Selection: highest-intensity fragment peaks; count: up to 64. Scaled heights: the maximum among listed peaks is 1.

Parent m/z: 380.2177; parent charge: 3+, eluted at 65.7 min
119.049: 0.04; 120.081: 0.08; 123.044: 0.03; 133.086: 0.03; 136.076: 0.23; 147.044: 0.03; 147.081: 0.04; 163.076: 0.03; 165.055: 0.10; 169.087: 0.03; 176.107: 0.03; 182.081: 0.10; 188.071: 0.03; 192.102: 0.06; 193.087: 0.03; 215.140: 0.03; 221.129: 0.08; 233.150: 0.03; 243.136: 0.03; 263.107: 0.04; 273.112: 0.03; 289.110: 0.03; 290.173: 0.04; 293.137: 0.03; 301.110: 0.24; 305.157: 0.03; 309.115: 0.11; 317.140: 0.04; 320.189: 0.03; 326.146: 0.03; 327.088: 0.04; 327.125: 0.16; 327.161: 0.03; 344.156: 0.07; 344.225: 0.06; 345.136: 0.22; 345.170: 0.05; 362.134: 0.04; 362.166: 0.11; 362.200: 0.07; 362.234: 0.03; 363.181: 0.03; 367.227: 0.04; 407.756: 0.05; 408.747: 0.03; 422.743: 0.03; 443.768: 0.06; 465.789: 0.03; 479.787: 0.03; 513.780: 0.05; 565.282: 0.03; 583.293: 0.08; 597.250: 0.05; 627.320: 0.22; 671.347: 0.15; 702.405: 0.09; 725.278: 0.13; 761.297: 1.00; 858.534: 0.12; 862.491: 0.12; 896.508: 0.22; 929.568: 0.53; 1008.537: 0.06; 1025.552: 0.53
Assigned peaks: 120.08 [Imm-F], 136.08 [Imm-Y], 182.08 [y1], 215.14 [a2], 243.14 [b2], 443.77 [b7 2+], 702.41 [b5], 896.51 [y7], 1025.55 [y8]
Peptide candidates:
- IEFRRIAAY | very strong
Modified residues: none
Molecular formula: C53H83N15O13
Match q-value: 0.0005
Protein: Clathrin heavy chain 1 (CLTC, Q00610)
Location: 1505-1513
Organism: Homo sapiens
Measured neutral mass: 1137.631 Da
Residues the ladder does not order: F3-R5, I6-A7

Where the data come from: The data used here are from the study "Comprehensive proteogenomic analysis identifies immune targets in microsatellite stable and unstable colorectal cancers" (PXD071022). Sample from Homo sapiens. Sample details: material: primary tumor tissue (rectum); clinical group: rectum adenocarcinoma; extract: HLA class I peptides (W6/32 immunoprecipitation). Data were acquired on peptides that had not been treated with a protease. Tandem mass spectra were obtained on Orbitrap Ascend.